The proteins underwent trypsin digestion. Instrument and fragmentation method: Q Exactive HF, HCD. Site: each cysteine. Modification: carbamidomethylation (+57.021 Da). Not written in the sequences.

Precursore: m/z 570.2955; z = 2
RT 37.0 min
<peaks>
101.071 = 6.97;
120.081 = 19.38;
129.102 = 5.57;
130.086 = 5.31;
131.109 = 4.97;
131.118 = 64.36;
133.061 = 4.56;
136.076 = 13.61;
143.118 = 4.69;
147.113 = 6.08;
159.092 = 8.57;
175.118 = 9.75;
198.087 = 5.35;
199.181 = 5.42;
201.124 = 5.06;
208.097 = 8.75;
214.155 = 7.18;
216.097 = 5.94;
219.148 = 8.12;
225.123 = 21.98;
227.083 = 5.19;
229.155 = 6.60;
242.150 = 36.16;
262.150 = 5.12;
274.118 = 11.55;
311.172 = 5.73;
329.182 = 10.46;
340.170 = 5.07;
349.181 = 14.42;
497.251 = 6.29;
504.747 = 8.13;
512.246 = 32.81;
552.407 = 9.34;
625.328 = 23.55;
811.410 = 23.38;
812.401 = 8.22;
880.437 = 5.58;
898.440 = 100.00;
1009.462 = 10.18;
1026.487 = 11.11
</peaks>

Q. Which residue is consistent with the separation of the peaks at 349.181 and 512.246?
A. The gap equals 163.065 and corresponds to tyrosine (Y), which has a residue mass of 163.063.

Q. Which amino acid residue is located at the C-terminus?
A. R = arginine.

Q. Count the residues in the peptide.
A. A total of 9 residues.

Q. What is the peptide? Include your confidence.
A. LQSWLYSSR (99%)

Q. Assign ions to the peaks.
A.
175.118	y1
262.150	y2
349.181	y3
512.246	y4
625.328	y5
811.410	y6
898.440	y7
1026.487	y8
242.150	b2
329.182	b3
880.437	y7-H2O
1009.462	y8-NH3
504.747	y8-H2O++
225.123	b2-NH3
311.172	b3-H2O
497.251	b4-H2O
214.155	a2
198.087	int(QS-H2O)
216.097	int(QS)
274.118	int(SW)
101.071	imm. Q
136.076	imm. Y
159.092	imm. W

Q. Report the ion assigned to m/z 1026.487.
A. m/z 1026.487 is y8: the last 8 residues (QSWLYSSR), charge 1+.

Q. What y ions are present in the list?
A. y1, y2, y3, y4, y5, y6, y7 and y8.

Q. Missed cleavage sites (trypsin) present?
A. None were missed.